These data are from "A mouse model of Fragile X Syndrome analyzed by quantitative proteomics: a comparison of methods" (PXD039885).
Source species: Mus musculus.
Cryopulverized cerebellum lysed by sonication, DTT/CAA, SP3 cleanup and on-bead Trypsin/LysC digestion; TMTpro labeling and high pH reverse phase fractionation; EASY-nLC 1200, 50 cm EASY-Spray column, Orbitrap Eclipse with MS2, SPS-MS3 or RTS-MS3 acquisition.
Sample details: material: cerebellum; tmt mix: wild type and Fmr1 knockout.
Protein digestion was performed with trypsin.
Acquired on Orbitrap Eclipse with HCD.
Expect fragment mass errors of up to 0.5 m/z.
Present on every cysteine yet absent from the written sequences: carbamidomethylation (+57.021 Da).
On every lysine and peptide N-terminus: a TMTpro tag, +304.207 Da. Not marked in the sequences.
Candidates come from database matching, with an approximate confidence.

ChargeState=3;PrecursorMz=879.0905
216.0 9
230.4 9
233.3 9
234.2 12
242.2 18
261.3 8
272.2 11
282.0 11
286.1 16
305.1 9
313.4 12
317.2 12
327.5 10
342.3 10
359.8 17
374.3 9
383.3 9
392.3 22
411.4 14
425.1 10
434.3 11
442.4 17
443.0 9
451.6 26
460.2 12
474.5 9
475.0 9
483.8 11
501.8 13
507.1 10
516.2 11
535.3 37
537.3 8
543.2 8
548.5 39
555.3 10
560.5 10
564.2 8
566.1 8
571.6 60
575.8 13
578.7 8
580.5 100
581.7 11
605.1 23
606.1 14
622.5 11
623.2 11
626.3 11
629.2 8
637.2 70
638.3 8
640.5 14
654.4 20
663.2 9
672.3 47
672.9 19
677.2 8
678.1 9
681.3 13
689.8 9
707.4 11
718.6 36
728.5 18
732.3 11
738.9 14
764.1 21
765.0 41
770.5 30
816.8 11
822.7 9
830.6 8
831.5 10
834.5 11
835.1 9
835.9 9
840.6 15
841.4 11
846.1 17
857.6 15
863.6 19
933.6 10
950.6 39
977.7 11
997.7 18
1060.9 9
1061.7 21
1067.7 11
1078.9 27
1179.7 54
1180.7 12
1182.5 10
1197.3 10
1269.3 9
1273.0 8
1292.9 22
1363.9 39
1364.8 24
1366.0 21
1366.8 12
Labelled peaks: y5 at 535.3 | y7 at 707.4 | y9 at 863.6 | y10 at 950.6 | y12 at 1179.7 | y13 at 1292.9 | y14 at 1363.9 | b2 at 571.6 | b3 at 718.6 | b6^2 at 516.2 | b7^2 at 580.5 | b8 at 1273.0 | b8^2 at 637.2 | y10-NH3 at 933.6 | b11-H2O^2 at 770.5 | y12 isotope at 1180.7 | y14 isotope at 1364.8
Suggested sequence: EHM[Oxidation]PSQELALTQSVGGDSSADR, 0.99
Modified residues: oxidation on M3; Molecular formula: C101[13C]7H176N30[15N]2O42S; Error: -0.7 ppm; Backbone bonds with an ion: 11 of 21; Protein match: N(6)-adenosine-methyltransferase catalytic subunit METTL3 (Mettl3, Q8C3P7); Position in protein: 346-367; Organism: Mus musculus; Observed mass: 2634.250 Da